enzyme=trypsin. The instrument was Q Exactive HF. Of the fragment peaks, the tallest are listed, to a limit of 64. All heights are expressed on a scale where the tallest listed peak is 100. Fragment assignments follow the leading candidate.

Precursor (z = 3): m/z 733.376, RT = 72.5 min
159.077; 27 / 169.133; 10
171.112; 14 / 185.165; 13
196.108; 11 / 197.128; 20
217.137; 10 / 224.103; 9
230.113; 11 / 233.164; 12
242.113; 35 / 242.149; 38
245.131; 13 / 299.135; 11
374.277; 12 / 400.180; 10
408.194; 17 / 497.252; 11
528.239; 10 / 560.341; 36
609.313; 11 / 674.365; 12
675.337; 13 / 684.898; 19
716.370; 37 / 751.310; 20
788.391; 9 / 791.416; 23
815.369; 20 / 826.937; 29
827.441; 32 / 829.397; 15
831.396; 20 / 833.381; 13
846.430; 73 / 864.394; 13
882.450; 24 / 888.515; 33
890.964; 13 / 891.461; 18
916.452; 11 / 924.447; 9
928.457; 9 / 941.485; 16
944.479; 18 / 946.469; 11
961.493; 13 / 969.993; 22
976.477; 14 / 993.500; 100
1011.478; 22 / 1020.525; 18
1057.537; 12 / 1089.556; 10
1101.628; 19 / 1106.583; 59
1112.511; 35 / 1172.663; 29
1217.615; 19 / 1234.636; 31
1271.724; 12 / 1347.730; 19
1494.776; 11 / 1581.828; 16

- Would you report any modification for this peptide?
  Negative.

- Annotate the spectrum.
  b2 159.077, internal-TQ 230.113, b3-H2O 242.113, internal-LQ 242.149, b4-H2O 299.135, y3 374.277, b5-H2O 400.180, y9++ 497.252, b6-H2O 528.239, y5 560.341, y11-NH3++ 609.313, y12++ 674.365, y14++ 791.416, y15++ 826.937, y15++ iso1 827.441, y8-NH3 829.397, b9-H2O 833.381, y8 846.430, y16-NH3++ 882.450, y16++ 890.964, y16++ iso1 891.461, y17++ 941.485, b10-H2O 946.469, y18-NH3++ 961.493, y18++ 969.993, y9-NH3 976.477, y9 993.500, y19++ 1020.525, y10-NH3 1089.556, y10 1106.583, y11-NH3 1217.615, y11 1234.636, y12 1347.730, y13 1494.776, y14 1581.828

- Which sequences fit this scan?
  {"GTTGTQASFLQLFNGDGEKVK": 0.99}

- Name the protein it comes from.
  Adenylosuccinate lyase (100124133, A0A7M7LMV5), residues 197 to 217.

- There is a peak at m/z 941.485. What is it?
  The peak at m/z 941.485 is y17++: the last 17 residues (TQASFLQLFNGDGEKVK), charge 2+.